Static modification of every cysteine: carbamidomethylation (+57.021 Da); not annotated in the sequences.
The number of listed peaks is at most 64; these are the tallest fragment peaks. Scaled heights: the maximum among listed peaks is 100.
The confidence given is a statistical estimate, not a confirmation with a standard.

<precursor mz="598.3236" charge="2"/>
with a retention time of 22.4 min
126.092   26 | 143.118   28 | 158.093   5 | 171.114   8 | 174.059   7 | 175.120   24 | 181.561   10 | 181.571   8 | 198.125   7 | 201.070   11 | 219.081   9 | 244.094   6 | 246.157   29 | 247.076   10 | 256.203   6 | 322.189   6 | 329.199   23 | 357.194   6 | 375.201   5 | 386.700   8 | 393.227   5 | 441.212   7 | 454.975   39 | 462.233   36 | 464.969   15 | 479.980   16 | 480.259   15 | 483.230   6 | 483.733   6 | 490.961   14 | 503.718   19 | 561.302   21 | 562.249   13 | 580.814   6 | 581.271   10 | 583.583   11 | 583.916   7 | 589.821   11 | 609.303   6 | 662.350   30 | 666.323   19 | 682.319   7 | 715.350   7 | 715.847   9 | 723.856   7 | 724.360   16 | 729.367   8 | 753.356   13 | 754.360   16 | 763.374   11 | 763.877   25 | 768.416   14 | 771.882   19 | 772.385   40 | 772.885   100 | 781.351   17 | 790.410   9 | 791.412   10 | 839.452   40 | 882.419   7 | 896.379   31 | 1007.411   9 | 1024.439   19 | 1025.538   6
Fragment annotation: 175.120 -> y1 +R; 768.416 -> y7; 839.452 -> y8 +A; 1025.538 -> y9 +W; 357.194 -> b2 +K[Acetyl]W; 158.093 -> y1-NH3; 143.118 -> a1; 329.199 -> a2; 126.092 -> imm K(ac)-NH3
Candidate peptides: {"K[Acetyl]WAGAQHLSR": "very likely"}
Calculated mass: 1194.6258 Da
Error: +5.7 ppm

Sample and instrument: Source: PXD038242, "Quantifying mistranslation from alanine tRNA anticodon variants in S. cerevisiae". The biological material was derived from Saccharomyces cerevisiae. Sample details: material: cells; medium: medium lacking leucine and uracil. Proteolysis was carried out with trypsin. Precursors were fragmented using HCD; instrument: Orbitrap Eclipse.